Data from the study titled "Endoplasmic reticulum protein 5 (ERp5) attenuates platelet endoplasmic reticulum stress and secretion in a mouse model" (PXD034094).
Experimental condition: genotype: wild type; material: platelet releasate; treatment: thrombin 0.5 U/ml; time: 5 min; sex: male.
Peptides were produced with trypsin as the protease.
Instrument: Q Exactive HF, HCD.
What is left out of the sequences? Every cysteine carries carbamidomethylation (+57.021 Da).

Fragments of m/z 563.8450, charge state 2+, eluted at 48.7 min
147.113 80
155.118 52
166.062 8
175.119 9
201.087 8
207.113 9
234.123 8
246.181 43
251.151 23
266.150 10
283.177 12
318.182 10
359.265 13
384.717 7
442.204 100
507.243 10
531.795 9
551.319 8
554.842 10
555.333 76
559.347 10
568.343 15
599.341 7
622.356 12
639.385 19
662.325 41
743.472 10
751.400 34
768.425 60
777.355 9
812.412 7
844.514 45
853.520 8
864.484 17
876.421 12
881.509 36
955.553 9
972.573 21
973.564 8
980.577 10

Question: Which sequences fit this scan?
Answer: [+26.0157]-KQTALAELVK
Probability: 90%

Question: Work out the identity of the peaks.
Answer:
m/z 147.113: y1
m/z 246.181: y2
m/z 359.265: y3
m/z 559.347: y5
m/z 743.472: y7
m/z 844.514: y8
m/z 972.573: y9
m/z 155.118: b1
m/z 283.177: b2
m/z 568.343: b5
m/z 639.385: b6
m/z 768.425: b7
m/z 384.717: b7(2+)
m/z 881.509: b8
m/z 980.577: b9
m/z 955.553: y9-NH3
m/z 266.150: b2-NH3
m/z 551.319: b5-NH3
m/z 622.356: b6-NH3
m/z 751.400: b7-NH3
m/z 864.484: b8-NH3
m/z 853.520: a8
m/z 554.842: precursor-H2O(2+)
m/z 555.333: precursor-NH3(2+)
m/z 201.087: internal AE

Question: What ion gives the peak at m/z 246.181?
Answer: Assignment for m/z 246.181: y2, i.e. the last 2 residues (VK), charge 1+.

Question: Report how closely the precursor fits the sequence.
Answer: theoretical_mz=563.8452; error=-0.3 ppm.

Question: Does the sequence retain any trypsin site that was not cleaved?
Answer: Missed sites: 1, after K1.